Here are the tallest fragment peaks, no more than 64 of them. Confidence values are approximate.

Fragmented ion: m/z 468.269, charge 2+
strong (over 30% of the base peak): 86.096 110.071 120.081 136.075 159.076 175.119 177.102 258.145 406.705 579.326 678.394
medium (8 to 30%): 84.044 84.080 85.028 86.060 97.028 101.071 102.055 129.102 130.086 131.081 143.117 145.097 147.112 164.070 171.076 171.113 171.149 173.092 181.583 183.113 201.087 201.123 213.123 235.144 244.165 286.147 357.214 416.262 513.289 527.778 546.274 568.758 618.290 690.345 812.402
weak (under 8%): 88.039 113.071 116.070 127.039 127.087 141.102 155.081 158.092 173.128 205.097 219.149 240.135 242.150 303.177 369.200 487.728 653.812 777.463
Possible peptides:
  TGVVYLQR (99%)
Modifications: none | Chemical formula: C42H70N12O12 | Monoisotopic mass: 934.5236 Da | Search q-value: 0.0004 | Measured neutral mass: 934.523 Da | Peptide ends: one end was not made by the enzyme | Order not shown by the fragments: T1-G2
Ions assigned: y1 175.119, y2 303.177, y3 416.262, y4 579.326, y5 678.394, y6 777.463, b2 159.076, b3 258.145, b4 357.214, y1-NH3 158.092, b3-H2O 240.135, a2 131.081, LQ internal 242.150, immonium Q-NH3 84.044, immonium L/I 86.096, immonium Q 101.071, immonium Y 136.075

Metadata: In terms of species, the sample is from Homo sapiens. Experimental condition: material: sural nerve tissue, fresh frozen; extract: RIPA buffer then 8 M urea, Bullet Blender; dose: 10000 µg tissue. The proteins underwent trypsin digestion. Instrument used: Orbitrap Eclipse. Fragmentation used: HCD.